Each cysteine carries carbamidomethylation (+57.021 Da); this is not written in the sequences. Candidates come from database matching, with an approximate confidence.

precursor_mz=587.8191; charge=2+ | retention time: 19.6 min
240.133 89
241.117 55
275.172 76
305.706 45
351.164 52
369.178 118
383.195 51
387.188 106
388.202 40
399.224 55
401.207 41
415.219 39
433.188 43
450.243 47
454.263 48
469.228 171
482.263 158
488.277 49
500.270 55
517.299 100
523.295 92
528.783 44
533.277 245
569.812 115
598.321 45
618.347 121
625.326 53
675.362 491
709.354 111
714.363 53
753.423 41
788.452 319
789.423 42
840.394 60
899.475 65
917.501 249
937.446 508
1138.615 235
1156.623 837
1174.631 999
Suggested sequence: EKELGTLEAGK
P(correct): 99%
Modified residues: none
Molecular formula: C50H87N13O19
Mass error: -0.4 ppm
Matched intensity: 53%
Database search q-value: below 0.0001
Taxon: Caulobacter vibrioides
Interpreted peaks:
240.133 89 b2-H2O
241.117 55 b2-NH3
275.172 76 y3
305.706 45 unassigned
351.164 52 unassigned
369.178 118 b3-H2O
383.195 51 unassigned
387.188 106 b3
388.202 40 unassigned
399.224 55 unassigned
401.207 41 internal-ELGT
415.219 39 internal-TLEA
433.188 43 unassigned
450.243 47 y9-H2O(2+)
454.263 48 unassigned
469.228 171 unassigned
482.263 158 b4-H2O
488.277 49 unassigned
500.270 55 b4
517.299 100 y5
523.295 92 y10(2+)
528.783 44 unassigned
533.277 245 unassigned
569.812 115 unassigned
598.321 45 unassigned
618.347 121 y6
625.326 53 unassigned
675.362 491 y7
709.354 111 unassigned
714.363 53 unassigned
753.423 41 b7-H2O
788.452 319 y8
789.423 42 unassigned
840.394 60 unassigned
899.475 65 y9-H2O
917.501 249 y9
937.446 508 unassigned
1138.615 235 unassigned
1156.623 837 unassigned
1174.631 999 parent

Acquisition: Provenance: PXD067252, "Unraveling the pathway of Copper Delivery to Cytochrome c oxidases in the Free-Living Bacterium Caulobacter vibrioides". Sampled organism(s): Caulobacter vibrioides NA1000. Sample details: strain: NA1000; material: whole cells. Protease: trypsin. Measured on timsTOF Pro.